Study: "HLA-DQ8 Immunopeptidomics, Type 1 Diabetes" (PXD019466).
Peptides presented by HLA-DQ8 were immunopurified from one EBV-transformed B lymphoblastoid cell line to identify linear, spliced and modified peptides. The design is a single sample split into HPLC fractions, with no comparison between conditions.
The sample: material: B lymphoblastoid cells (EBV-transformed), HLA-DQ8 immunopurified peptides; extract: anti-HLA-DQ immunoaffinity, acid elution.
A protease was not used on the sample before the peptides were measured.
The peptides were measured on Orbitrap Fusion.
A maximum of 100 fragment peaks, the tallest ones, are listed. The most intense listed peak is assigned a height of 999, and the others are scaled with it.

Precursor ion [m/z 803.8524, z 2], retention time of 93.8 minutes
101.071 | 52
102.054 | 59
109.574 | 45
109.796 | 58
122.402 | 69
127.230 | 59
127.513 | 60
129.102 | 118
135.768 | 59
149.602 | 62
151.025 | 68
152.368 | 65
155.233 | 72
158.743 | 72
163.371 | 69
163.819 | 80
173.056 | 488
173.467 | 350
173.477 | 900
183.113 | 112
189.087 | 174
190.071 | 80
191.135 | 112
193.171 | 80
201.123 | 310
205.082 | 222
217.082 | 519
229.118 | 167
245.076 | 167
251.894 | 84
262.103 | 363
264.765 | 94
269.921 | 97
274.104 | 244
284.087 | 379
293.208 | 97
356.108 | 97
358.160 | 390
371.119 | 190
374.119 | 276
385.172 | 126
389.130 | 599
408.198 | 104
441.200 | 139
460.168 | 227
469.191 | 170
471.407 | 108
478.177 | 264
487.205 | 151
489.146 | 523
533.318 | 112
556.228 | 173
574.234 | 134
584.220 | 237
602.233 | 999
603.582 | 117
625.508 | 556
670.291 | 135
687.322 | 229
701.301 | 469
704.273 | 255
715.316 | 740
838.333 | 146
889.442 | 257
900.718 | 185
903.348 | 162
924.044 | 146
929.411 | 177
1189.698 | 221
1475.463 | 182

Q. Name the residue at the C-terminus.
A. It is alanine (A).

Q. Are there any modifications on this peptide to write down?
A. Modifications to report: none.

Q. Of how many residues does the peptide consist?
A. It contains 15 residues.

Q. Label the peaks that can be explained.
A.
- 205.08: y2
- 262.10: y3
- 478.18: y5
- 229.12: b2
- 358.16: b3
- 487.21: b4
- 602.23: b5
- 715.32: b6
- 929.41: b8
- 460.17: y5-H2O
- 469.19: b4-H2O
- 584.22: b5-H2O
- 201.12: a2
- 574.23: a5
- 687.32: a6
- 274.10: internal SEG
- 356.11: internal DEE-H2O
- 374.12: internal DEE
- 389.13: internal SEGD
- 489.15: internal DEED
- 102.05: imm(E)

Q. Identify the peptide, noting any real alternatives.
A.
* LDEEDLVDSLSEGDA, probability 99%

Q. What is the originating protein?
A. Endothelin-converting enzyme 1 (ECE1, P42892), residues 26 to 40.